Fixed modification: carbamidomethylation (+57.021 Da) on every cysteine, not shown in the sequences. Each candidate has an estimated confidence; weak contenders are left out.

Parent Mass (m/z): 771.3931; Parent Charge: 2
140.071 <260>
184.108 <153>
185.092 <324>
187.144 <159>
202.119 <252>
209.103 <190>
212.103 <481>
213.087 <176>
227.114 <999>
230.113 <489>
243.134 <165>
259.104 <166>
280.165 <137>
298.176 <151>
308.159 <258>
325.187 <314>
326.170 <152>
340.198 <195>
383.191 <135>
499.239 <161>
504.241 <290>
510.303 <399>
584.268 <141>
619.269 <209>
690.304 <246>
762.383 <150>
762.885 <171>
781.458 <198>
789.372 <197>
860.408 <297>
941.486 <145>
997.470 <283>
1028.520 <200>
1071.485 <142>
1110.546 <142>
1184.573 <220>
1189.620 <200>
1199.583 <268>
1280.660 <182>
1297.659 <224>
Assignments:
* 202.119 = a2+
* 209.103 = y2-H2O+
* 212.103 = b2-H2O+
* 213.087 = b2-NH3+
* 227.114 = y2+
* 230.113 = b2+
* 259.104 = GNS internal
* 325.187 = b3-H2O+
* 326.170 = b3-NH3+
* 340.198 = y3+
* 383.191 = b4-NH3+
* 510.303 = y5+
* 584.268 = b6-NH3+
* 762.383 = precursor-H2O++
* 762.885 = precursor-H2O++ M+1
* 781.458 = y8+
* 941.486 = y9+
* 1028.520 = y10+
* 1071.485 = b11-H2O+
* 1184.573 = b12-H2O+
* 1199.583 = y12+
* 1297.659 = b13-H2O+
Top candidate: QTIGNSCGTIGLIHA - 99%
Monoisotopic mass: 1540.7668 Da; Mass error: +3.2 ppm; Protein match: Ubiquitin carboxyl-terminal hydrolase isozyme L1 (UCHL1, P09936); Location: 84-98; Species: Homo sapiens; Observed mass: 1540.772 Da; Order not fixed by the main ion series: Q1-T2, G4-N5, G8-I10, G11-L12, H14-A15

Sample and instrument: The sample is from Homo sapiens. Sample details: material: oocyte (single cell); time: germinal vesicle stage; treatment: none (immature). Enzyme used for proteolysis: trypsin. Instrument: Q Exactive HF, HCD.